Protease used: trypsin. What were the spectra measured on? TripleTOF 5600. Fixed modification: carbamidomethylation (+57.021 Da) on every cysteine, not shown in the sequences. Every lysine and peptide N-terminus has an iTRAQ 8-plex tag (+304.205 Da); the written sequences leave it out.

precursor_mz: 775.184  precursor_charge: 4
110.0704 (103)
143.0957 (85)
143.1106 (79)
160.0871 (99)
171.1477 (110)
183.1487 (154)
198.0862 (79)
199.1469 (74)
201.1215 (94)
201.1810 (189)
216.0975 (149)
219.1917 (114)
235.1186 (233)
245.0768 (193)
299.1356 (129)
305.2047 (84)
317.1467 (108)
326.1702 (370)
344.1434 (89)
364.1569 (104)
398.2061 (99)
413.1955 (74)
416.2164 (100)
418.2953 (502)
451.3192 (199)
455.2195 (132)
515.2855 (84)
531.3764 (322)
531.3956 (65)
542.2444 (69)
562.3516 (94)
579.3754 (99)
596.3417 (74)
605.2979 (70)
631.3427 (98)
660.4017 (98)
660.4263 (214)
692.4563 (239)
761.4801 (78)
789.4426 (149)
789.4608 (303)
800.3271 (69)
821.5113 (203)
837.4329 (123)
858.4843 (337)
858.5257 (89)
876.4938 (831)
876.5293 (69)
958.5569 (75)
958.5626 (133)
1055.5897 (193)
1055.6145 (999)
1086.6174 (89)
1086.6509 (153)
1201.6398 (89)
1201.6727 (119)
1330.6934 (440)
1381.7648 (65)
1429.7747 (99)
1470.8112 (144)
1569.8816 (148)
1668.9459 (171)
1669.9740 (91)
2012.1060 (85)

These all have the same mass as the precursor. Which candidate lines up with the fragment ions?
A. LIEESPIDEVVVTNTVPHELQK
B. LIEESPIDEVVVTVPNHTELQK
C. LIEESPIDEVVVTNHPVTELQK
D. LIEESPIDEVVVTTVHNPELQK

Best fit: A
Ion types: b and y; matched: 19 for A, 17 for B, 17 for C and 17 for D.

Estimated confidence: 0.99
Peak labels: 1055.61 y6, 876.49 b5, 418.30 b1, 1330.69 b9, 326.17 PID internal, 858.48 b5-18, 531.38 b2, 789.46 b4, 692.46 y3, 235.12 PH internal, 660.43 b3, 821.51 y4, 451.32 y1, 245.08 DE internal, 1668.95 y12, 1086.65 b7, 216.10 TN internal, 1569.88 y11, 1470.81 y10, 958.56 y5, 299.14 TNT-18 internal, 1201.67 b8, 317.15 TNT internal, 110.07 imm H, 416.22 VTNT internal, 579.38 y2, 1429.77 b10, 201.12 VT internal, 562.35 y2-17, 344.14 DEV internal, 2012.11 y15, 198.09 TN-18 internal